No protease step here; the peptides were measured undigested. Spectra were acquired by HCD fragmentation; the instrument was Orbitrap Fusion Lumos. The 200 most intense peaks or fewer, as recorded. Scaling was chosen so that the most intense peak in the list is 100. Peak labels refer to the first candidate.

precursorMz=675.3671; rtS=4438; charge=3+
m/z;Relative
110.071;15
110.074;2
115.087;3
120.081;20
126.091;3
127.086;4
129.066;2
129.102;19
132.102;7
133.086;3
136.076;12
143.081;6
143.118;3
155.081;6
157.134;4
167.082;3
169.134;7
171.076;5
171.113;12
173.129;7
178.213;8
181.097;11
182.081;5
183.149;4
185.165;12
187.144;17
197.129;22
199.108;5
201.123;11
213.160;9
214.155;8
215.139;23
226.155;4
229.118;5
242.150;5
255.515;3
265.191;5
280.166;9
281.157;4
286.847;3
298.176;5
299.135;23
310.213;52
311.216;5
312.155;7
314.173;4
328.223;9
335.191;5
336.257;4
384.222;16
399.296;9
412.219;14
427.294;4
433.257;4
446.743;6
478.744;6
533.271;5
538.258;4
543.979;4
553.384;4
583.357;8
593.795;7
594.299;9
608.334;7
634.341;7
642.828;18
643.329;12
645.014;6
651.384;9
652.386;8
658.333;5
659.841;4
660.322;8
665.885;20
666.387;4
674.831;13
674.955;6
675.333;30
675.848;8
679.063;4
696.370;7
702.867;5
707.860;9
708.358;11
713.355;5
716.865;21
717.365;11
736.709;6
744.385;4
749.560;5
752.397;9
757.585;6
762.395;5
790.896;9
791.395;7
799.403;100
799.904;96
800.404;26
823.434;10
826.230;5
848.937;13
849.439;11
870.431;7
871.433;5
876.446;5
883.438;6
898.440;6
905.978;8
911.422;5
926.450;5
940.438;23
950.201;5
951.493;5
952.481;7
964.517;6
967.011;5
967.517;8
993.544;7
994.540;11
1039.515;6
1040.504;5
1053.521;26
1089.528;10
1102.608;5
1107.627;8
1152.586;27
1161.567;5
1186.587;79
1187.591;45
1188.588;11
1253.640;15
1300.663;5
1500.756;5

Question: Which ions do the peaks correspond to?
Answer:
immonium H 110.071
immonium F 120.081
a(2) 187.144
b(2)-H2O 197.129
b(2) 215.139
internal-PSN 299.135
b(3)-H2O 310.213
b(3)-H2O iso1 311.216
b(3) 328.223
a(4) 399.296
y(7)²⁺ 412.219
b(4) 427.294
y(10)²⁺ 593.795
y(10)²⁺ iso1 594.299
y(6) 752.397
y(14)-NH3²⁺ 790.896
y(14)-NH3²⁺ iso1 791.395
y(14)²⁺ 799.403
y(14)²⁺ iso1 799.904
y(14)²⁺ iso2 800.404
y(7) 823.434
y(15)²⁺ 848.937
y(15)²⁺ iso1 849.439
y(8) 952.481
y(9) 1089.528
y(10) 1186.587
y(10) iso1 1187.591
y(10) iso2 1188.588
y(13) 1500.756

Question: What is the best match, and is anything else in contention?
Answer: ITLVPSNLPHEATRDTIF
Confidence in the match: 99%

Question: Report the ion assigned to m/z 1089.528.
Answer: m/z 1089.528 corresponds to y(9), i.e. the last 9 residues (HEATRDTIF), charge 1+.

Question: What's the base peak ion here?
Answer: The identity of the m/z 799.403 peak is y(14)²⁺: the last 14 residues (PSNLPHEATRDTIF), charge 2+.

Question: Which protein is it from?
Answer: Cytochrome P450 2E1 (CYP2E1, P05181), residues 361 to 378.